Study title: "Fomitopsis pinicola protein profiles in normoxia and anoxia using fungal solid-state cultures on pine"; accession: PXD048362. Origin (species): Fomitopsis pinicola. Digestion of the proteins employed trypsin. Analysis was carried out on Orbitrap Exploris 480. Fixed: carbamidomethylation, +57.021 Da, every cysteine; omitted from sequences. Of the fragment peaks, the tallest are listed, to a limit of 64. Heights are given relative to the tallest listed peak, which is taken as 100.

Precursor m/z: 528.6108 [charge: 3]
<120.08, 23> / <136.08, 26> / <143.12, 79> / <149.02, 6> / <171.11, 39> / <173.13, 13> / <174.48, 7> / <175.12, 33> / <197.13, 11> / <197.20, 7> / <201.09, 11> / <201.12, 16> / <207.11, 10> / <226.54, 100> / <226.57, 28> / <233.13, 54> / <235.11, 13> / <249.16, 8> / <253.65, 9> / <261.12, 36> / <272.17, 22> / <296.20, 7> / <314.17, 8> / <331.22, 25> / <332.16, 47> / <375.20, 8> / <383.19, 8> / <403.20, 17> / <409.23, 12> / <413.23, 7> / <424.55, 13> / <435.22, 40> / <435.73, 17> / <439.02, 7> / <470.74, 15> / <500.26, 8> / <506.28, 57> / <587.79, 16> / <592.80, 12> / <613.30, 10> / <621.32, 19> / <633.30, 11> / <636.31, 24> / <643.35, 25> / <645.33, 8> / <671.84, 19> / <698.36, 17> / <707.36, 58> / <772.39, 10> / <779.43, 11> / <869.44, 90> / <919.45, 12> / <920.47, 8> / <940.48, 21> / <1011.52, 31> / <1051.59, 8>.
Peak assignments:
| m/z | ion |
|---|---|
| 120.08 | imm F |
| 143.12 | a2 |
| 171.11 | b2 |
| 175.12 | y1 |
| 331.22 | y2 |
| 592.80 | y9^2 |
| 621.32 | y10^2 |
| 643.35 | y5-17 |
| 671.84 | y11^2 |
| 698.36 | y12-18^2 |
| 707.36 | y12^2 |
| 772.39 | y6-17 |
| 919.45 | y7-17 |
Assignment: GLATGFTFETLDRR (high, 90%)
Precursor mass error: +0.1 ppm; Bond coverage: 6 of 13; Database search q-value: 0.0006